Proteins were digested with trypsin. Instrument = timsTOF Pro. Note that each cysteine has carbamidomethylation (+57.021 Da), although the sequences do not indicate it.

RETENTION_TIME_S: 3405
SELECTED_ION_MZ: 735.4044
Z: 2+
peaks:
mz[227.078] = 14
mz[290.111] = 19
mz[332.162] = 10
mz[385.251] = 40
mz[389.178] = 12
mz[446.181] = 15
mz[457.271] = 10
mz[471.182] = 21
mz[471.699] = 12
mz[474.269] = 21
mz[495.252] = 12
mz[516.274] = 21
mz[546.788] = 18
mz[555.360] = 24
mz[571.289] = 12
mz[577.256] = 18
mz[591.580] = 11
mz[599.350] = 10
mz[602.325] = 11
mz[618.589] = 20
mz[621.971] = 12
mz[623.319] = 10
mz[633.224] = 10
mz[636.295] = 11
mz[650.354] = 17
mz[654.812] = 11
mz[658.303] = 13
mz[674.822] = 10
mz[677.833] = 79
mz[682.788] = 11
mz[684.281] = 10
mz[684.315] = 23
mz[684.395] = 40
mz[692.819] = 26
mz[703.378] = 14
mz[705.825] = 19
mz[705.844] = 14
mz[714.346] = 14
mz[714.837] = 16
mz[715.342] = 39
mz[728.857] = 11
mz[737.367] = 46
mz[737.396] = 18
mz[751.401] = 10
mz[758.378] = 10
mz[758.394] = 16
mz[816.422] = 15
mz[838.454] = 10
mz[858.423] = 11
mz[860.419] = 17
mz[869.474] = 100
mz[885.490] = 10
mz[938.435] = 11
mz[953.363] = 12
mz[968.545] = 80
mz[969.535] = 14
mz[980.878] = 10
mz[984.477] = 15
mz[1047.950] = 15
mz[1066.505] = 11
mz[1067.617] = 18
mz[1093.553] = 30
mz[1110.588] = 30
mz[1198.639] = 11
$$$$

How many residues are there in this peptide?
The peptide has 14 residues.

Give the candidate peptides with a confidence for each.
IGTMVVNAEGIPIR [99%]

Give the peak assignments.
y3 = 385.251 | y5 = 555.360 | y6 = 684.395 | y8 = 869.474 | y9 = 968.545 | y10 = 1067.617 | y11 = 1198.639 | y12 2+ = 650.354 | internal TMV = 332.162

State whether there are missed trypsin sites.
Zero.

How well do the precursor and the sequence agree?
With a calculated m/z of 735.4109, the error comes to -8.8 ppm.

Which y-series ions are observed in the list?
y3, y5, y6, y8, y9, y10, y11 and y12.